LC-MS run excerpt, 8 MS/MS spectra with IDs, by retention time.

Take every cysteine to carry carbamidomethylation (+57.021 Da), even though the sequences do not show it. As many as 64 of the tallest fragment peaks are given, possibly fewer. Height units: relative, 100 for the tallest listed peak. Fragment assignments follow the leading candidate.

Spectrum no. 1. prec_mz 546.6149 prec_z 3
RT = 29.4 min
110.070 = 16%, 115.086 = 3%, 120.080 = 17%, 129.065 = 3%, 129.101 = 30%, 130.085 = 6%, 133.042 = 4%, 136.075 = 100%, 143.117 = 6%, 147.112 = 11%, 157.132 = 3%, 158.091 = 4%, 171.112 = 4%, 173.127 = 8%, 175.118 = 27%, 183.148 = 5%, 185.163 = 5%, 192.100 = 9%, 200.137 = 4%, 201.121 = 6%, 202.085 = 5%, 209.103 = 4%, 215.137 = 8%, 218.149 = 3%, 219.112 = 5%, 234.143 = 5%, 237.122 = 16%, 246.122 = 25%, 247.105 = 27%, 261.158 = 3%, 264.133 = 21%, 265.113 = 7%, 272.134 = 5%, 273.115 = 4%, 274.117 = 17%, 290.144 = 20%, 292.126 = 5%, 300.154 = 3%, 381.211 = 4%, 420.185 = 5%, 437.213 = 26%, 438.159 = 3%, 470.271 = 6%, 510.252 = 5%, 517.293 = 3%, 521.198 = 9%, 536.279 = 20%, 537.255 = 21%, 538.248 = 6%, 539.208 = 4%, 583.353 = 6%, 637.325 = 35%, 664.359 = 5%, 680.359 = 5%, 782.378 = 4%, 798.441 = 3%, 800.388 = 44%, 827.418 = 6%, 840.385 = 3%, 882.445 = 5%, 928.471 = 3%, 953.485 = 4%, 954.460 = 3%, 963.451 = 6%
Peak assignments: [(147.112, "y1 +K"), (234.143, "y2 +S"), (381.211, "y3 +F"), (510.252, "y4 +E"), (680.359, "y6 +GI"), (840.385, "y7 +C"), (470.271, "b4"), (583.353, "b5 +L"), (798.441, "b7 +TN"), (129.101, "y1-H2O"), (130.085, "y1-NH3"), (120.080, "immonium F"), (133.042, "immonium C(cam)")]
Rank 1: AREILTNCGIEFSK [90%]
Modifications: only the fixed ones | Intensity explained: 15% | Order not fixed by the main ion series: A1-I4, T6-N7, G9-I10
Likely interfering peptide: QYYTVFDR (2+, m/z 546.26): y1 175.118, y2 290.144, b2 292.126, y3 437.213, y4 536.279, y5 637.325, y6 800.388, y7 963.451

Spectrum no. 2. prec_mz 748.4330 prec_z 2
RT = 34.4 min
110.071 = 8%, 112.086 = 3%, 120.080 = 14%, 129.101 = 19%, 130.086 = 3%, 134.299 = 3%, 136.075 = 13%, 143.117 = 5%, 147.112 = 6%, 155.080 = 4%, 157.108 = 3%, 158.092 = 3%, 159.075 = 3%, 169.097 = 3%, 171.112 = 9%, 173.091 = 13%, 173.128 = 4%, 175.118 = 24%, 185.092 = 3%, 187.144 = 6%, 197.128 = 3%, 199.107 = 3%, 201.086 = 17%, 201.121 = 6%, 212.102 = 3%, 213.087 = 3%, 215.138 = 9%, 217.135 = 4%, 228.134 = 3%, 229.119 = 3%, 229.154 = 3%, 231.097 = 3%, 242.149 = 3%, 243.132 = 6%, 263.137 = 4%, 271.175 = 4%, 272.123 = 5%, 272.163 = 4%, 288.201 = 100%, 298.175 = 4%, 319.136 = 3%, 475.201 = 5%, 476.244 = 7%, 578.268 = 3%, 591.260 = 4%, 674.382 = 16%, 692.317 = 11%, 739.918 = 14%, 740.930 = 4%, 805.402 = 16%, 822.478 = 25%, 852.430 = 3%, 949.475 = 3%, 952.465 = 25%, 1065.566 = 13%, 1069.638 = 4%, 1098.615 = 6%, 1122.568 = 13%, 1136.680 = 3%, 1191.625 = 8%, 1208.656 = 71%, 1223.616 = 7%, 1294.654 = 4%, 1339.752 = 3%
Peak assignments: [(175.118, "y1 +R"), (288.201, "y2 +I"), (674.382, "y6"), (1098.615, "y10"), (1339.752, "y12 +IQ"), (822.478, "b7"), (1208.656, "b11"), (157.108, "y1-H2O"), (158.092, "y1-NH3"), (271.175, "y2-NH3"), (1191.625, "b11-NH3"), (739.918, "prec-NH3++"), (159.075, "internal GT"), (187.144, "internal TL-CO"), (197.128, "internal TL-H2O"), (201.121, "internal LD-CO"), (215.138, "internal TL"), (229.119, "internal LD"), (242.149, "internal IQ"), (272.123, "internal VDG"), (112.086, "immonium R-NH3")]
Rank 1: RIQPLVDGTLDIR [90%]
Modifications: none | Intensity explained: 52% | Order not fixed by the main ion series: I2-Q3, P4-D7, G8-D11

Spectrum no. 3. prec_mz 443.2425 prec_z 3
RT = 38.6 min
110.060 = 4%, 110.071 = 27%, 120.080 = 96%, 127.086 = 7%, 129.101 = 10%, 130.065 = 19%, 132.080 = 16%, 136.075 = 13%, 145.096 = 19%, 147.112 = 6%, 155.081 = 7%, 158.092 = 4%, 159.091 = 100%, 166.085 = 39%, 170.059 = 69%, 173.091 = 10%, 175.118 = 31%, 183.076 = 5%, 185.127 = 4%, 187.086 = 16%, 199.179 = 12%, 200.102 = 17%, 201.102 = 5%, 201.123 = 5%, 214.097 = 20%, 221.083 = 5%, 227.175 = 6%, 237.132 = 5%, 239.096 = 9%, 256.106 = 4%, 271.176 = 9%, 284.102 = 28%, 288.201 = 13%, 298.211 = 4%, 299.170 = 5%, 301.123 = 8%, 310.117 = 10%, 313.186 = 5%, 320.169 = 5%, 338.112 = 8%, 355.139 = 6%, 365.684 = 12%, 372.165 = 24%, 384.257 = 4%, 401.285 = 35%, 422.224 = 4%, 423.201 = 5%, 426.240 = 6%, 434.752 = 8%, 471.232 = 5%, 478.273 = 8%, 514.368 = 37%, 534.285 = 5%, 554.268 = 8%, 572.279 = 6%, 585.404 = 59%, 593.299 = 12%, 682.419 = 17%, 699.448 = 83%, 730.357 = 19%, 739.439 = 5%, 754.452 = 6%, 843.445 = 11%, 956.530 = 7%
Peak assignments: [(175.118, "y1 +R"), (478.273, "y4 +VFG"), (593.299, "y5 +D"), (730.357, "y6 +H"), (365.684, "y6++"), (843.445, "y7 +I"), (422.224, "y7++"), (956.530, "y8 +L"), (173.091, "b2 +AT"), (158.092, "y1-NH3"), (534.285, "y9-NH3++"), (155.081, "b2-H2O"), (145.096, "a2"), (313.186, "internal AQL"), (110.071, "immonium H"), (120.080, "immonium F")]
Rank 1: ATAQLIHDVFGR [99%]
Modifications: none | Intensity explained: 26% | Order not fixed by the main ion series: A1-T2, A3-Q4, V9-G11
Likely interfering peptide: WNALLLR (2+, m/z 443.27): y2 288.201, b3 372.165, y3 401.285, y4 514.368, y5 585.404, y6 699.448

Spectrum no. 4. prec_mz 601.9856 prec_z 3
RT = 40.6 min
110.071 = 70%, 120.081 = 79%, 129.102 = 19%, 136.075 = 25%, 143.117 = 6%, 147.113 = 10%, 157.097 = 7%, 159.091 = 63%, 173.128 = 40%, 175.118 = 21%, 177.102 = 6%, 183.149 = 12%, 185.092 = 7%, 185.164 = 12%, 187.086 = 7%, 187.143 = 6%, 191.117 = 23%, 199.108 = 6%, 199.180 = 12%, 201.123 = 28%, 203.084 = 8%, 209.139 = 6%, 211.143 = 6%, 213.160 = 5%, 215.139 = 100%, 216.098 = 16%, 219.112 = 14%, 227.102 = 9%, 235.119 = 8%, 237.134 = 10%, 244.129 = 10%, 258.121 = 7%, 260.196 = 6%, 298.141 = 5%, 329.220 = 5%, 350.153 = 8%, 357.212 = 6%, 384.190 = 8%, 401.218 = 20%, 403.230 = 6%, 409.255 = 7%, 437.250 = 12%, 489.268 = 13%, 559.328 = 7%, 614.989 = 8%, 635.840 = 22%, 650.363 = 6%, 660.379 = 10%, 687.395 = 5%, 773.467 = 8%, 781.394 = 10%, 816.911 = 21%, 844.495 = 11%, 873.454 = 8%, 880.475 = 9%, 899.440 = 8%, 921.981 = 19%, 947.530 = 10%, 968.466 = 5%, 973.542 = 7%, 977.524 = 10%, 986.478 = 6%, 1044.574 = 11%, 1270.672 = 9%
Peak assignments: [(175.118, "y1 +R"), (559.328, "y5"), (660.379, "y6 +T"), (773.467, "y7 +L"), (844.495, "y8 +A"), (973.542, "y9 +E"), (1044.574, "y10 +A"), (1270.672, "y12 +PE"), (635.840, "y12++"), (219.112, "b2 +AF"), (350.153, "b3 +M"), (191.117, "a2"), (244.129, "internal TAA"), (298.141, "internal PEA"), (357.212, "internal ALTA"), (120.081, "immonium F")]
Rank 1: AFMALPEAEALTAANKR [99%]
Modifications: none | Intensity explained: 26% | Order not fixed by the main ion series: A1-F2, A4-L5, P6-E7, A13-K16

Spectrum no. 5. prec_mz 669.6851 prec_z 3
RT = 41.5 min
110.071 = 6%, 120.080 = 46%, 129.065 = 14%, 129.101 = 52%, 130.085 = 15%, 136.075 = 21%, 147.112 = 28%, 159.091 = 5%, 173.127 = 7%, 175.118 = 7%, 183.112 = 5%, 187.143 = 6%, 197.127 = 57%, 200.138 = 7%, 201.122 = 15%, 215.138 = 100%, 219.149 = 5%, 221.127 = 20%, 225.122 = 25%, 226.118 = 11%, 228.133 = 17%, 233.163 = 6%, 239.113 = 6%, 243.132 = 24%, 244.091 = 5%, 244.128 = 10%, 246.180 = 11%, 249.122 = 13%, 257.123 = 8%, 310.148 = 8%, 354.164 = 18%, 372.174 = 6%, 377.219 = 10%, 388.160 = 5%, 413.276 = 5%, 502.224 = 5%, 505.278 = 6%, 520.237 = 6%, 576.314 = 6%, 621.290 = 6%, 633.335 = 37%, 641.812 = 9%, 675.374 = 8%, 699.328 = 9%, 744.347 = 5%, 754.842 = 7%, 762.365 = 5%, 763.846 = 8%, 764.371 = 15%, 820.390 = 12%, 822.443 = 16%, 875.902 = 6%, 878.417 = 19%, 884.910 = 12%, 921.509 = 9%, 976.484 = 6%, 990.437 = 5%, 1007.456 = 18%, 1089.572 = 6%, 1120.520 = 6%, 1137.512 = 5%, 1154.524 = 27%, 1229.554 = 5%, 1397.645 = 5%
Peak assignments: [(147.112, "y1 +K"), (675.374, "y6"), (822.443, "y7 +F"), (921.509, "y8 +V"), (228.133, "b2 +IN"), (129.101, "y1-H2O"), (130.085, "y1-NH3"), (200.138, "a2"), (120.080, "immonium F")]
Rank 1: ININTECQLVFAEATRK [90%]
Modifications: only the fixed ones | Intensity explained: 22% | Order not fixed by the main ion series: I1-N2, I3-L9, A12-R16

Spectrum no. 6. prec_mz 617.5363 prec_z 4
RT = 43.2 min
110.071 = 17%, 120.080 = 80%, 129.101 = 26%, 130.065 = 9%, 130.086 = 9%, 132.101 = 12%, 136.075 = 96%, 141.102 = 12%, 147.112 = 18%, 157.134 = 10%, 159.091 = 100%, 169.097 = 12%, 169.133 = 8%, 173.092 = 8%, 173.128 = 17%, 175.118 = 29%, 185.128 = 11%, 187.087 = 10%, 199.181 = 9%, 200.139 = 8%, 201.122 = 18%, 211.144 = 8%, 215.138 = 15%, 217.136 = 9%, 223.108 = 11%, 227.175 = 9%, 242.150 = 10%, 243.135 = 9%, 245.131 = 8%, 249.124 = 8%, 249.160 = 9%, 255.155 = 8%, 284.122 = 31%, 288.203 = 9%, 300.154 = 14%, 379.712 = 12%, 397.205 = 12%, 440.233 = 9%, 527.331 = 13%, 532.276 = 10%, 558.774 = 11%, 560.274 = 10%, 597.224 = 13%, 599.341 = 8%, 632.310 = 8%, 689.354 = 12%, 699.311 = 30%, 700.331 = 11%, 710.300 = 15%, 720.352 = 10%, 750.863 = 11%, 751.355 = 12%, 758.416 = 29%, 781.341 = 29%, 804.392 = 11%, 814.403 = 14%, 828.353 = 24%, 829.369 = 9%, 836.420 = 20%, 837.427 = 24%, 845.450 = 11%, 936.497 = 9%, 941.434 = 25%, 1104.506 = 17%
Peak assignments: [(175.118, "y1 +R"), (440.233, "y3 +QH"), (699.311, "y6 +GSD"), (828.353, "y7 +E"), (941.434, "y8 +L"), (1104.506, "y9 +Y"), (750.863, "y13++"), (597.224, "b6"), (710.300, "b7 +L"), (781.341, "b8 +A"), (284.122, "internal PAD"), (300.154, "internal ADL"), (397.205, "internal PADL"), (110.071, "immonium H"), (136.075, "immonium Y"), (159.091, "immonium W")]
Rank 1: GSHADELAWPADLYLEGSDQHR [90%]
Modifications: none | Intensity explained: 43% | Order not fixed by the main ion series: G1-E6, P10-L13, G17-D19, Q20-H21

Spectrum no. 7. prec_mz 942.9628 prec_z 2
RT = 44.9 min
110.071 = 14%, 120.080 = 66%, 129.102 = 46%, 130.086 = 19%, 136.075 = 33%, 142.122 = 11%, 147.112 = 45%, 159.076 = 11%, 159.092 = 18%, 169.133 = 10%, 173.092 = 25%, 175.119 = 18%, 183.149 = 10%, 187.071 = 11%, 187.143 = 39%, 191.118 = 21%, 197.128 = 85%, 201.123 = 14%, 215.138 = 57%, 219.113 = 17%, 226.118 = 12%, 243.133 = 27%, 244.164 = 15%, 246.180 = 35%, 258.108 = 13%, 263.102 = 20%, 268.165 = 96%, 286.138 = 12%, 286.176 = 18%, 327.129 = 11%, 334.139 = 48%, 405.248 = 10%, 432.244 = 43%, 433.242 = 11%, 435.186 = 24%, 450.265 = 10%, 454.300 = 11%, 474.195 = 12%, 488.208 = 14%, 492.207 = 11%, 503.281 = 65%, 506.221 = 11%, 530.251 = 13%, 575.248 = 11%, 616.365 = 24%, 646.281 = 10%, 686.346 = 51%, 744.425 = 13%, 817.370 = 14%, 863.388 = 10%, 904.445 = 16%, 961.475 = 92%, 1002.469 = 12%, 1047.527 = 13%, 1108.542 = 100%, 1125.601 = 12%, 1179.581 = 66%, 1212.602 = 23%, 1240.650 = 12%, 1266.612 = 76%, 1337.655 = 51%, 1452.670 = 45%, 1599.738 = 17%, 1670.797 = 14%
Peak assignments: [(147.112, "y1 +K"), (246.180, "y2 +V"), (432.244, "y4 +GE"), (503.281, "y5 +A"), (616.365, "y6 +I"), (744.425, "y7 +Q"), (904.445, "y8 +C"), (961.475, "y9 +G"), (1108.542, "y10 +F"), (1179.581, "y11 +A"), (1266.612, "y12 +S"), (1337.655, "y13 +A"), (1452.670, "y14 +D"), (1599.738, "y15 +F"), (215.138, "b2 +IT"), (286.176, "b3 +A"), (433.242, "b4 +F"), (129.102, "y1-H2O"), (130.086, "y1-NH3"), (197.128, "b2-H2O"), (268.165, "b3-H2O"), (187.143, "a2"), (405.248, "a4"), (159.076, "internal AS"), (173.092, "internal TA"), (187.071, "internal DA"), (191.118, "internal AF-CO"), (219.113, "internal AF"), (258.108, "internal AGE"), (263.102, "internal FD"), (286.138, "internal GEV"), (334.139, "internal AFD"), (435.186, "internal TAFD"), (120.080, "immonium F")]
Rank 1: ITAFDASAFGCQIAGEVK [99%]
Modifications: only the fixed ones | Intensity explained: 75% | Order not fixed by the main ion series: I1-T2, G15-E16

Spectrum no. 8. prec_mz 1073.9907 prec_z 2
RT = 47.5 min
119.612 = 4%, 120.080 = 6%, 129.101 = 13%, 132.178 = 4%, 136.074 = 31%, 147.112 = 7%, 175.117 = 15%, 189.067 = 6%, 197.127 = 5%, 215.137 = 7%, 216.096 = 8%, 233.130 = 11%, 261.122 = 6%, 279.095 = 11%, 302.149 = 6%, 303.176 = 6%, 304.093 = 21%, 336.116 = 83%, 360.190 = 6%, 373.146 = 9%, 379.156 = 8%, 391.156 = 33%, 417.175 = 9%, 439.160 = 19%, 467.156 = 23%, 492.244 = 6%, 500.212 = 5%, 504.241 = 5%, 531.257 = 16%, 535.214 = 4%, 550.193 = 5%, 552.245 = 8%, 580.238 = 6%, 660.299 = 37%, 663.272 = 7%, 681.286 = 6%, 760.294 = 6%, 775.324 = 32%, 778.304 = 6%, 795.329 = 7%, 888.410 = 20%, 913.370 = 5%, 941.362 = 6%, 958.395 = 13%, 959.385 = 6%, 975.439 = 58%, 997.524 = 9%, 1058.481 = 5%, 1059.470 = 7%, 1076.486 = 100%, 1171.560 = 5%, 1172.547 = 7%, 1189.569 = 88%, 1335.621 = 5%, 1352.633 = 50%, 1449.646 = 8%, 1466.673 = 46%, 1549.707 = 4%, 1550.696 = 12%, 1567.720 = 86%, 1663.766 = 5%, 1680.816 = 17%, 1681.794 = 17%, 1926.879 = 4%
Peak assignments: [(175.117, "y1 +R"), (303.176, "y2 +Q"), (531.257, "y4 +NN"), (660.299, "y5 +E"), (775.324, "y6 +D"), (888.410, "y7 +L"), (975.439, "y8 +S"), (1076.486, "y9 +T"), (1189.569, "y10 +L"), (1352.633, "y11 +Y"), (1466.673, "y12 +N"), (1567.720, "y13 +T"), (1680.816, "y14 +I"), (279.095, "b2 +YD"), (336.116, "b3 +G"), (467.156, "b4 +M"), (580.238, "b5 +I"), (681.286, "b6 +T"), (795.329, "b7 +N"), (958.395, "b8 +Y"), (1058.481, "y9-H2O"), (1059.470, "y9-NH3"), (1171.560, "y10-H2O"), (1172.547, "y10-NH3"), (1449.646, "y12-NH3"), (1549.707, "y13-H2O"), (1550.696, "y13-NH3"), (1663.766, "y14-NH3"), (663.272, "b6-H2O"), (778.304, "b7-NH3"), (941.362, "b8-NH3"), (439.160, "a4"), (552.245, "a5"), (189.067, "internal GM"), (197.127, "internal IT-H2O"), (215.137, "internal IT"), (216.096, "internal TN"), (302.149, "internal GMI"), (304.093, "internal DGM"), (379.156, "internal TNY"), (417.175, "internal DGMI"), (492.244, "internal ITNY"), (136.074, "immonium Y")]
Rank 1: YDGMITNYLTSLDENNQR [99%]
Modifications: none | Intensity explained: 84% | Order not fixed by the main ion series: Y1-D2

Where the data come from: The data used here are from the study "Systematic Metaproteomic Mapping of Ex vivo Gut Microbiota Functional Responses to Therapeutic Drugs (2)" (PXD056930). Experimental condition: organism: human gut metagenome; material: feces (ex vivo cultured gut microbiota). The digesting enzyme was trypsin. The instrument was Orbitrap Exploris 480, and the fragmentation method was HCD.